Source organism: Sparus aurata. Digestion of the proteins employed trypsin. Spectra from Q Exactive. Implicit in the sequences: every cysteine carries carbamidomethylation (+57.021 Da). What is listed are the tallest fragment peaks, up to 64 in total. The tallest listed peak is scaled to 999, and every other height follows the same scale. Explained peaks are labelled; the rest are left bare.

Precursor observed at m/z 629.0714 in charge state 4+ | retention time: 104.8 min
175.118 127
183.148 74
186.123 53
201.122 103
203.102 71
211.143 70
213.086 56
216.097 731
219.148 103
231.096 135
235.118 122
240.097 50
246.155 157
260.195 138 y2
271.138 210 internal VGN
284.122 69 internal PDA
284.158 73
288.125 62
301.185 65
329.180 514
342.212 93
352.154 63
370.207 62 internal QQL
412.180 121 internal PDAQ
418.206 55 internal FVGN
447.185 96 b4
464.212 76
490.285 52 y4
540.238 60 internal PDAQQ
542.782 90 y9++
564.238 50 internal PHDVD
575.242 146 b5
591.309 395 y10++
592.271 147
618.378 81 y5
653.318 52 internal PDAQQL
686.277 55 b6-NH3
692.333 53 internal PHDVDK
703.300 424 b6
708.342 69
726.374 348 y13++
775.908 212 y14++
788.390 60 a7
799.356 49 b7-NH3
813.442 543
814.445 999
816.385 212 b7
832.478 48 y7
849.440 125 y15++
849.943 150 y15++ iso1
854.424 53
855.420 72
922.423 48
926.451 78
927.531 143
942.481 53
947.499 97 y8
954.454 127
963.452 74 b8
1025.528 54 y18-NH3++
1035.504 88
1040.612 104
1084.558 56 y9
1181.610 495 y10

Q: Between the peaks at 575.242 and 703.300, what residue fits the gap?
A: A residue mass of 128.059, that of glutamine (Q), matches the observed gap of 128.058.

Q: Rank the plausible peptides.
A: YPDAQQLFVGNVPHDVDKTELK
Chance of being right: 0.99

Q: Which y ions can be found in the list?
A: y2, y4, y5, y7, y8, y9, y10, y13, y14 and y15.